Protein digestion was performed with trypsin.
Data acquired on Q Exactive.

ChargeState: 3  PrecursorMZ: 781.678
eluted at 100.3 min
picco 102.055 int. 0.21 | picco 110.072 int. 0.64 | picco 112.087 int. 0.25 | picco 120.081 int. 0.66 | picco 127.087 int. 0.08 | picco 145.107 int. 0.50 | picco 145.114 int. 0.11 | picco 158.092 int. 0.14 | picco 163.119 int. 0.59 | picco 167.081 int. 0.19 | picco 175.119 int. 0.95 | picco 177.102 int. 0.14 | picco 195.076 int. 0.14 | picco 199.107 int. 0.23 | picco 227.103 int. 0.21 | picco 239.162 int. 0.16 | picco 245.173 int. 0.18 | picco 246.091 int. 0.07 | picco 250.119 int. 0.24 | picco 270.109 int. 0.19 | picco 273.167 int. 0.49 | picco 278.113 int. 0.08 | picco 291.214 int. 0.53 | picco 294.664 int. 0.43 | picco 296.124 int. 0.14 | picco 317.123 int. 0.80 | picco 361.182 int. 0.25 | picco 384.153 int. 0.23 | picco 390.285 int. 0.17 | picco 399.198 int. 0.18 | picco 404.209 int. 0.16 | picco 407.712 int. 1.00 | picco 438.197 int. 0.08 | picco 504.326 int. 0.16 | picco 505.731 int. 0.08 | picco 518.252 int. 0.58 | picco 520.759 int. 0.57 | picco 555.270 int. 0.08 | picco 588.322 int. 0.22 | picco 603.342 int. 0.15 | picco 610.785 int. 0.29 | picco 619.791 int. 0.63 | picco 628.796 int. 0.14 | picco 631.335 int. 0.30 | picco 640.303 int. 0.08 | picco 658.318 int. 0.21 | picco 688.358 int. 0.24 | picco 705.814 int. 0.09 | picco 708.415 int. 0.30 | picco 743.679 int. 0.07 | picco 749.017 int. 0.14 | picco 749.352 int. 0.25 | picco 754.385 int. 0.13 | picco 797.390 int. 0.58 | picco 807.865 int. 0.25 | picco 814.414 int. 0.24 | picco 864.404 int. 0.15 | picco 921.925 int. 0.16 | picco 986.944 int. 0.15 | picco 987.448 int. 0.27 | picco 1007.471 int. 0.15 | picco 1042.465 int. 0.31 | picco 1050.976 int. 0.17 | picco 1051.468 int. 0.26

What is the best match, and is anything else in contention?
  (itraq4)-QMNLGFGDES(ph)PEPEARGER (prob. 0.99)

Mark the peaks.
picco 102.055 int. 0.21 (imm. E) | picco 110.072 int. 0.64 (n/a) | picco 112.087 int. 0.25 (imm. R-NH3) | picco 120.081 int. 0.66 (imm. F) | picco 127.087 int. 0.08 (n/a) | picco 145.107 int. 0.50 (tag ion) | picco 145.114 int. 0.11 (n/a) | picco 158.092 int. 0.14 (y1-NH3) | picco 163.119 int. 0.59 (n/a) | picco 167.081 int. 0.19 (n/a) | picco 175.119 int. 0.95 (y1) | picco 177.102 int. 0.14 (n/a) | picco 195.076 int. 0.14 (n/a) | picco 199.107 int. 0.23 (internal-PE-CO) | picco 227.103 int. 0.21 (internal-PE) | picco 239.162 int. 0.16 (n/a) | picco 245.173 int. 0.18 (a1) | picco 246.091 int. 0.07 (internal-MN) | picco 250.119 int. 0.24 (n/a) | picco 270.109 int. 0.19 (n/a) | picco 273.167 int. 0.49 (b1) | picco 278.113 int. 0.08 (n/a) | picco 291.214 int. 0.53 (n/a) | picco 294.664 int. 0.43 (y5++) | picco 296.124 int. 0.14 (n/a) | picco 317.123 int. 0.80 (n/a) | picco 361.182 int. 0.25 (y3) | picco 384.153 int. 0.23 (n/a) | picco 390.285 int. 0.17 (n/a) | picco 399.198 int. 0.18 (y7-NH3++) | picco 404.209 int. 0.16 (b2) | picco 407.712 int. 1.00 (y7++) | picco 438.197 int. 0.08 (n/a) | picco 504.326 int. 0.16 (n/a) | picco 505.731 int. 0.08 (n/a) | picco 518.252 int. 0.58 (b3) | picco 520.759 int. 0.57 (y9++) | picco 555.270 int. 0.08 (y10-H3PO4++) | picco 588.322 int. 0.22 (y5) | picco 603.342 int. 0.15 (a4) | picco 610.785 int. 0.29 (n/a) | picco 619.791 int. 0.63 (y11-H3PO4++) | picco 628.796 int. 0.14 (n/a) | picco 631.335 int. 0.30 (b4) | picco 640.303 int. 0.08 (internal-PEARGE) | picco 658.318 int. 0.21 (n/a) | picco 688.358 int. 0.24 (b5) | picco 705.814 int. 0.09 (y13-H3PO4++) | picco 708.415 int. 0.30 (n/a) | picco 743.679 int. 0.07 (n/a) | picco 749.017 int. 0.14 (prec-H3PO4+++) | picco 749.352 int. 0.25 (prec-H3PO4+++ isotope) | picco 754.385 int. 0.13 (n/a) | picco 797.390 int. 0.58 (y7-NH3) | picco 807.865 int. 0.25 (y15-H3PO4++) | picco 814.414 int. 0.24 (y7) | picco 864.404 int. 0.15 (y16-H3PO4++) | picco 921.925 int. 0.16 (n/a) | picco 986.944 int. 0.15 (y18-H3PO4++) | picco 987.448 int. 0.27 (y18-H3PO4++ isotope) | picco 1007.471 int. 0.15 (b8) | picco 1042.465 int. 0.31 (n/a) | picco 1050.976 int. 0.17 (n/a) | picco 1051.468 int. 0.26 (n/a)

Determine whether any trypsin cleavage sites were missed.
1, located after R16.

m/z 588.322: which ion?
m/z 588.322 is due to y5, that is, the last 5 residues (ARGER), charge 1+.

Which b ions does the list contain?
b1, b2, b3, b4, b5 and b8.

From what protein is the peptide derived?
Rho GTPase-activating protein 23 (Arhgap23, Q69ZH9), residues 506 to 524.